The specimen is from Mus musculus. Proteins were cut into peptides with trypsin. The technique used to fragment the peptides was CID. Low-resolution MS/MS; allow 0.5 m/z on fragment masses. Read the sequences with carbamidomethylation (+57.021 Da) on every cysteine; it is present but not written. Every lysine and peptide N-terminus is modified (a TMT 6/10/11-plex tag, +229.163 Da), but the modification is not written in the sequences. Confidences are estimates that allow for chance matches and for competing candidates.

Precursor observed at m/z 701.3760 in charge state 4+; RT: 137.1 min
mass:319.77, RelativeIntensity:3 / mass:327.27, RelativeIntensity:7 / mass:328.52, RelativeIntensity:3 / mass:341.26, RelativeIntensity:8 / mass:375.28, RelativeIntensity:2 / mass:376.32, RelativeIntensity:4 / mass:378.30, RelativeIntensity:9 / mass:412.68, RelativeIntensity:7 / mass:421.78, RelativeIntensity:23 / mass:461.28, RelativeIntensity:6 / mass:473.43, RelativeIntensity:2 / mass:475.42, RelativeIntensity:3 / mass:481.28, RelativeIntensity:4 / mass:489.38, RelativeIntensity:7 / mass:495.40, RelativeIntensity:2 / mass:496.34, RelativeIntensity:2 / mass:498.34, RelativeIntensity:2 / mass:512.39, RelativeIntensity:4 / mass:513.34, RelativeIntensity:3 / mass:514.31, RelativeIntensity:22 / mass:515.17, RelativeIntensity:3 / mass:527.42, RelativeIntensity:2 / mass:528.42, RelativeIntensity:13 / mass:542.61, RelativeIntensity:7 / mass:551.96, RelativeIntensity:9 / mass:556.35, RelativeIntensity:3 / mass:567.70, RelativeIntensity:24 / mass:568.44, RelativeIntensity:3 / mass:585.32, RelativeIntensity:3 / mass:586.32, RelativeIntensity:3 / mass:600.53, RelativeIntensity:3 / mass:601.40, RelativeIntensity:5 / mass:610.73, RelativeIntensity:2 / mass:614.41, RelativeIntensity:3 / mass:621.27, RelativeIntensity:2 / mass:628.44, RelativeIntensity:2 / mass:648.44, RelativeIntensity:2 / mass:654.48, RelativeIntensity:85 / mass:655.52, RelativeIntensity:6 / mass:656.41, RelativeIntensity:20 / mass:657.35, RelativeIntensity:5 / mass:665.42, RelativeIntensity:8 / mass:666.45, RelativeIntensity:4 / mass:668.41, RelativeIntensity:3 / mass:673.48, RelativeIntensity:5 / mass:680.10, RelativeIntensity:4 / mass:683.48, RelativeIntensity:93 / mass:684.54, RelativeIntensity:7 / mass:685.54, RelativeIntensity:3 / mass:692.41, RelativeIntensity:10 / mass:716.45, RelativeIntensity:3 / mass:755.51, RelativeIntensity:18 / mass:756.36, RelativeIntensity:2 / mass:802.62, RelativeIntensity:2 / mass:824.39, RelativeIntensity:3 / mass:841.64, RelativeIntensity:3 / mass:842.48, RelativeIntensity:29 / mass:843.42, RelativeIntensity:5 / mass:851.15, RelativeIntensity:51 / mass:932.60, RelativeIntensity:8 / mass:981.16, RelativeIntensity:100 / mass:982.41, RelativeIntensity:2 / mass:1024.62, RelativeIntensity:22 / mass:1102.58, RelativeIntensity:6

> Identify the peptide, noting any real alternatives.
GGPGSAVSPYPSFNVSSDVAALHK
Estimated confidence: very strong, 99%

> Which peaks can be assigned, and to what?
376.32	y1 +K
802.62	y13^2
851.15	y14^2 +P
567.70	y14^3
932.60	y15^2 +Y
981.16	y16^2 +P
654.48	y16^3
1024.62	y17^2 +S
683.48	y17^3
498.34	b4
585.32	b5 +S
656.41	b6 +A
755.51	b7 +V
378.30	b7^2
842.48	b8 +S
421.78	b8^2
1102.58	b10 +PY
551.96	b10^2
495.40	y2-18
657.35	b6+i
756.36	b7+i
843.42	b8+i

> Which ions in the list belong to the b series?
b4, b5, b6, b7, b8 and b10.

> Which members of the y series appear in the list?
y1, y13, y14, y15, y16 and y17.

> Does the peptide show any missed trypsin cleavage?
There are none.

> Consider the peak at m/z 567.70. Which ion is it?
m/z 567.70, ion y14^3, the last 14 residues (PSFNVSSDVAALHK), charge 3+.